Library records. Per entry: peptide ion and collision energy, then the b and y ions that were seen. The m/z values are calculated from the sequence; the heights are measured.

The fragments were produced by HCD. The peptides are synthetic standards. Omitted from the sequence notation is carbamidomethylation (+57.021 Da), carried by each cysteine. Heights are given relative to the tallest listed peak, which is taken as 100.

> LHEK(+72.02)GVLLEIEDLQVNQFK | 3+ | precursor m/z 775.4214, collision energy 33
849.483 100 b7+
736.399 87 b6+
1091.609 85 b9+
536.283 54 y4+
962.567 48 b8+
635.351 46 y5+
1120.563 41 y9+
991.521 40 y8+
763.410 29 y6+
294.181 27 y2+
876.494 24 y7+
637.330 17 b5+
147.113 17 y1+
1233.647 15 y10+
251.150 14 b2+
425.245 14 b7++
580.309 14 b4+
380.193 13 b3+
422.240 11 y3+
481.787 10 b8++
1204.694 10 b10+
1448.763 8 b12+
1362.690 7 y11+
546.308 7 b9++
738.391 3 y12++
724.885 3 b12++
438.751 3 y7++
1475.774 2 y12+
602.850 2 b10++
368.703 2 b6++

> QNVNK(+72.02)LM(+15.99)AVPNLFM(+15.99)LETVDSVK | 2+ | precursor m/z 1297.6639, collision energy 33
1297.657 100 b11+
1297.671 100 y11+
342.177 30 b3+
246.181 19 y2+
147.113 9 y1+
1127.079 5 y19++
890.483 4 y8+

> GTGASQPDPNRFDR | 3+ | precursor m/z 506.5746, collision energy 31
402.709 100 y6++
175.119 79 y1+
680.324 71 y12++
508.749 49 y8++
616.294 31 y10++
159.076 30 b2+
216.098 28 b3+
460.223 17 y7++
219.111 13 y3++
651.813 8 y11++
287.135 7 b4+
297.161 7 y4++
707.358 5 y5+
437.214 4 y3+
572.778 3 y9++
541.255 1 b11++
614.789 1 b12++
502.226 1 b6+

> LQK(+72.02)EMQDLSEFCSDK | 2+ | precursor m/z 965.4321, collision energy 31
442.266 100 b3+
242.150 75 b2+
147.113 56 y1+
349.172 49 y3+
262.140 41 y2+
744.803 39 y12++
656.271 35 y5+
571.309 29 b4+
830.408 25 b6+
637.800 21 b10++
791.350 18 b12++
945.435 18 b7+
702.349 6 b5+
872.345 6 y7+
908.890 2 y14++

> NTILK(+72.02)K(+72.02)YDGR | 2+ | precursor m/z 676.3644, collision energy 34
1023.547 100 y7+
910.463 72 y6+
710.347 51 y5+
232.140 41 y2+
1136.631 37 y8+
216.098 36 b2+
510.231 23 y4+
329.182 21 b3+
175.119 17 y1+
347.167 8 y3+
455.735 7 y6++
442.266 3 b4+
512.277 3 y7++

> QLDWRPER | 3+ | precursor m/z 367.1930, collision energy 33
372.201 100 y5++
401.214 40 y3+
175.119 24 y1+
429.714 18 y6++
279.161 9 y4++
486.257 3 y7++
304.162 3 y2+
201.111 2 y3++
463.230 1 b7++
242.150 1 b2+
557.315 1 y4+
398.709 1 b6++
357.177 1 b3+

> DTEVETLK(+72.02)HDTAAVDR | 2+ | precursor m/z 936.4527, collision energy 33
884.422 100 y8+
346.124 56 b3+
1084.538 54 y9+
632.336 42 y6+
175.119 41 y1+
1427.713 38 y12+
1298.670 36 y11+
747.363 31 y7+
445.193 23 b4+
1197.622 22 y10+
649.839 16 y11++
675.283 12 b6+
542.773 12 y9++
217.082 11 b2+
1526.781 11 y13+
763.894 11 y13++
460.251 9 y4+
290.146 9 y2+
531.289 9 y5+
878.939 7 y15++
1240.569 7 b10+
574.235 6 b5+
389.214 6 y3+
714.360 6 y12++
599.315 6 y10++

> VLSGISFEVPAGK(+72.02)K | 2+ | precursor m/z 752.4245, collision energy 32
572.340 100 y5+
1034.552 50 y9+
213.160 36 b2+
671.409 26 y6+
357.213 22 b4+
147.113 20 y1+
1291.689 17 y12+
800.451 16 y7+
947.520 16 y8+
300.192 10 b3+
404.250 10 y3+
470.297 8 b5+
347.229 6 y2+
1204.657 4 y11+
557.329 2 b6+
475.287 2 y4+
1147.636 2 y10+
704.398 1 b7+
833.440 1 b8+
1357.736 1 b13+
679.372 1 b13++
1404.773 1 y13+
1100.599 1 b11+
1157.620 1 b12+

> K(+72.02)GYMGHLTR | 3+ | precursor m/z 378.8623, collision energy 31
389.251 100 y3+
583.331 99 y5+
175.119 68 y1+
258.145 62 b2+
276.167 56 y2+
357.689 49 y6++
714.372 44 y6+
263.658 43 y4++
467.732 38 y8++
292.169 33 y5++
439.221 21 y7++
526.310 20 y4+
421.208 20 b3+
373.668 5 b6++
609.270 4 b5+
211.108 3 b3++
746.329 2 b6+
552.249 2 b4+